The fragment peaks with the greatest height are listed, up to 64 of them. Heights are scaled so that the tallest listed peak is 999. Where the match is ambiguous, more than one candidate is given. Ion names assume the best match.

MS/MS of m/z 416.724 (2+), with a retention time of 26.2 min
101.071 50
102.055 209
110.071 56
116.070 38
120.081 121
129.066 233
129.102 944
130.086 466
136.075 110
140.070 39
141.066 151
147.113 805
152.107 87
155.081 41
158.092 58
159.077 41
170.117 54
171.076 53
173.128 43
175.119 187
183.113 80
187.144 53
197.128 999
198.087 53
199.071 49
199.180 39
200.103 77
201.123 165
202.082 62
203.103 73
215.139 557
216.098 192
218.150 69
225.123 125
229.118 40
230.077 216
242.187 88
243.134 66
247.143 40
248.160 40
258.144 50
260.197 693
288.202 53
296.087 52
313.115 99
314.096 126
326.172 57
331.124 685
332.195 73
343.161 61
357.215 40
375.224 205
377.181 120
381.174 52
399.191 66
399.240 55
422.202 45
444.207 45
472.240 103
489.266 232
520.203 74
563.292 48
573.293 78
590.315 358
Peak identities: 147.113: y1; 260.197: y2; 375.224: y3; 489.266: y4; 590.315: y5; 243.134: b2; 129.102: y1-H2O; 130.086: y1-NH3; 242.187: y2-H2O; 357.215: y3-H2O; 472.240: y4-NH3; 573.293: y5-NH3; 225.123: b2-H2O; 326.172: b3-H2O; 102.055: a1; 215.139: a2; 313.115: internal-TND-H2O; 331.124: internal-TND; 343.161: internal-NDL; 444.207: internal-LTND
Sequence: ELTNDLK
Confidence: fairly confident, 85%
Alternative assignments: QSDLLEK (doubtful, 10%)
More than one sequence is compatible with the scan.
Molecular formula: C35H61N9O14
Intensity explained: 57%
Backbone bonds with an ion: 5 of 6
Residues whose order the peaks leave open: E1-L2

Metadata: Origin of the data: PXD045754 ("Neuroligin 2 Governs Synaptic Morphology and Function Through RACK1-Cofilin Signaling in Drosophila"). Taxonomy: Drosophila melanogaster. Recorded for this sample: extract: affinity pull-down. Digestion of the proteins employed trypsin. Spectra were acquired by HCD fragmentation; the instrument was Q Exactive.